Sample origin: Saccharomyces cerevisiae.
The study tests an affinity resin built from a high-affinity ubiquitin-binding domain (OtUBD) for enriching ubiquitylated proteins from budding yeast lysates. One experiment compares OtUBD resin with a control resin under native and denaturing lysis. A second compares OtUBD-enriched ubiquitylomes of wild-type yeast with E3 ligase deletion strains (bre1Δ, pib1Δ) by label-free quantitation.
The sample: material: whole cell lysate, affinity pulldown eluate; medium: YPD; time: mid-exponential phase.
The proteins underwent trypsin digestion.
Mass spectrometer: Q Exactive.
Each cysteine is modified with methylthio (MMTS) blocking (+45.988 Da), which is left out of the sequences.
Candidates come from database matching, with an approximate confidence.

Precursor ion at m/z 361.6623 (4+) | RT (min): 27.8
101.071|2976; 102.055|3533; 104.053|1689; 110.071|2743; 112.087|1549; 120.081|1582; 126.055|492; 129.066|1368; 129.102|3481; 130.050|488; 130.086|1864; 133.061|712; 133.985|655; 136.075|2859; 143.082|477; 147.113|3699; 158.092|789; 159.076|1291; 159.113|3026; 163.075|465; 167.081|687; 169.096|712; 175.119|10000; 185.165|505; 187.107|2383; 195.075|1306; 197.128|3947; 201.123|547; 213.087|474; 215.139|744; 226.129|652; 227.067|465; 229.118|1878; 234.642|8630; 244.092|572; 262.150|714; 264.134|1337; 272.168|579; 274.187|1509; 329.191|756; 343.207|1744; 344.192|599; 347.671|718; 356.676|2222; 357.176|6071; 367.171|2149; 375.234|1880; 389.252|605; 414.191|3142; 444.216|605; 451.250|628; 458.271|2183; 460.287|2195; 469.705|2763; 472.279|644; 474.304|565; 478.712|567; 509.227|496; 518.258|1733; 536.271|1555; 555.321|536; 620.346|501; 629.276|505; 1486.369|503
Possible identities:
#1 IDQMEDEDHRR (prob. 0.99)
Modified residues: none; Chemical formula: C56H90N20O23S; Cleavages seen: 7 of 10; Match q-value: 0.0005; From protein: Nucleoside transporter FUN26 (FUN26, P31381); Protein positions: 304-314; Residues the ladder does not order: I1-D2, E7-D8, H9-R10
Ions assigned: imm Q (101.071) | imm E (102.055) | imm M (104.053) | imm H (110.071) | imm R-NH3 (112.087) | y1-NH3 (158.092) | y1 (175.119) | a2 (201.123) | y3-NH3++ (226.129) | b2 (229.118) | y3++ (234.642) | y5-H2O++ (347.671) | y5++ (356.676) | b3 (357.176) | y6++ (414.191) | y3-NH3 (451.250) | y7-H2O++ (469.705) | y7++ (478.712)